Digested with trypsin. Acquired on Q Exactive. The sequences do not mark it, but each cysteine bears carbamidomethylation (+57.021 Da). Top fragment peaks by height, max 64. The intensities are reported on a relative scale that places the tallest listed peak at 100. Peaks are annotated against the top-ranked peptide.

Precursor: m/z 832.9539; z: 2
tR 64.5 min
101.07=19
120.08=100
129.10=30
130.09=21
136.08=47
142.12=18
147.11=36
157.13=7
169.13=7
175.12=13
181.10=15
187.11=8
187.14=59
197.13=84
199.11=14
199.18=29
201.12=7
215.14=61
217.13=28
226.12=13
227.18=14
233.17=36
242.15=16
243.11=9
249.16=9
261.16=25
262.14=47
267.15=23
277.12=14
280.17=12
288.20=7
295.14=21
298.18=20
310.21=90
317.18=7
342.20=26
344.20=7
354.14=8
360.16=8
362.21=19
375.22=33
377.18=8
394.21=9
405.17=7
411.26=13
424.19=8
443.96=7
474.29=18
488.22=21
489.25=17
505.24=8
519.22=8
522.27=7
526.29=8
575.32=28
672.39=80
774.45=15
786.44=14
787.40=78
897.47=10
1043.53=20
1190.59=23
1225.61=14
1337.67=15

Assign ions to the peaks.
Q immonium (101.07), F immonium (120.08), y1-H2O (129.10), y1-NH3 (130.09), y1 (147.11), int(PT-H2O) (181.10), a2 (187.14), b2-H2O (197.13), int(PT) (199.11), int(TV) (201.12), b2 (215.14), int(LF-CO) (233.17), int(QN) (243.11), int(LF) (261.16), y2 (262.14), int(FF-CO) (267.15), int(FE) (277.12), int(PTV-H2O) (280.17), int(FF) (295.14), int(PTV) (298.18), b3-H2O (310.21), int(TLF-H2O) (344.20), int(TLF) (362.21), y3 (375.22), int(PTVI) (411.26), int(FFE) (424.19), y4 (474.29), int(FEQN) (519.22), y9(2+) (522.27), int(PTVID) (526.29), y6 (672.39), y7 (786.44), y8-NH3 (897.47), y9 (1043.53), y11 (1337.67)

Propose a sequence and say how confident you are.
LTLFFEQNPTVIDK
Certainty: 0.99

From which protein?
DNA gyrase subunit B (gyrB, A0AA87NLT6, Treponema medium), residues 362 to 375.

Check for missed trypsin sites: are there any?
None.

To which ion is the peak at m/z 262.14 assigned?
Identity of m/z 262.14: y2 - the last 2 residues (DK), charge 1+.

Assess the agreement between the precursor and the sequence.
theoretical_mz=832.9483; error=+6.7 ppm.